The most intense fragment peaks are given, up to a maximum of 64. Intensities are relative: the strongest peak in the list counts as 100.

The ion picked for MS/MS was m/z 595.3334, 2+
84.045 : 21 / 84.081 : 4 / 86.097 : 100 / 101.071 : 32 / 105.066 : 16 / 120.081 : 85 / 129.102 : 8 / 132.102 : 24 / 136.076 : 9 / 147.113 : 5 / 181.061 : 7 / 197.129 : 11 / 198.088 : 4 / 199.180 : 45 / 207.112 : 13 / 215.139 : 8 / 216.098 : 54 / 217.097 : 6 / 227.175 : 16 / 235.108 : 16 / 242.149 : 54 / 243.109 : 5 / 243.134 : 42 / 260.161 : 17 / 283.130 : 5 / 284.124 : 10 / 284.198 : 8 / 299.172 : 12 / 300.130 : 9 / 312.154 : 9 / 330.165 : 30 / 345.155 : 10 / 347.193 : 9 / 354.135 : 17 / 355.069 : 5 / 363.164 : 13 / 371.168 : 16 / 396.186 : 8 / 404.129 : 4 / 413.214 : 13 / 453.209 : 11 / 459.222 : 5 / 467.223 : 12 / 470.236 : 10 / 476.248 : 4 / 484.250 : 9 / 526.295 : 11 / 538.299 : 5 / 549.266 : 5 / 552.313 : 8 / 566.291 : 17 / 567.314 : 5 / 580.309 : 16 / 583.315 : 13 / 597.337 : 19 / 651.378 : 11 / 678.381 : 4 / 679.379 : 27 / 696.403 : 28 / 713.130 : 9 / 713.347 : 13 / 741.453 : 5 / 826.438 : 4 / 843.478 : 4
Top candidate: LIGNQAVFSQL [almost certain, 99%]
Modified residues: none
Formula: C54H88N14O16
Explained intensity: 74%
Bonds covered: 8 of 10
Taxon: Sordaria macrospora
Residues the ladder does not order: N4-Q5
Fragment ions: 84.05 [immonium Q-NH3], 86.10 [immonium L/I], 101.07 [immonium Q], 120.08 [immonium F], 132.10 [y1], 198.09 [int SQ-H2O], 199.18 [a2], 207.11 [int FS-CO], 216.10 [int SQ], 217.10 [int FS-H2O], 227.18 [b2], 235.11 [int FS], 242.15 [y2-H2O], 243.11 [int NQ], 243.13 [y2-NH3], 260.16 [y2], 284.20 [b3], 299.17 [int QAV], 300.13 [int GNQ], 330.17 [y3-NH3], 345.16 [int FSQ-H2O], 347.19 [y3], 363.16 [int FSQ], 371.17 [int GNQA], 413.21 [int IGNQ], 476.25 [y4-H2O], 526.30 [b5], 580.31 [b6-NH3], 597.34 [b6], 679.38 [b7-NH3], 696.40 [b7], 826.44 [b8-NH3], 843.48 [b8]

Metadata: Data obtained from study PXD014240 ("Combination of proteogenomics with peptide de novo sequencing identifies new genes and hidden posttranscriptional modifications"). The sample comes from Sordaria macrospora. Experimental condition: strain: R19027 (wild type); genotype: wild type; genome: PRJNA391581; material: mycelium; time: 7 days; medium: BMM liquid medium; method: trypsin digestion, pH 8. The enzyme used for digestion was trypsin.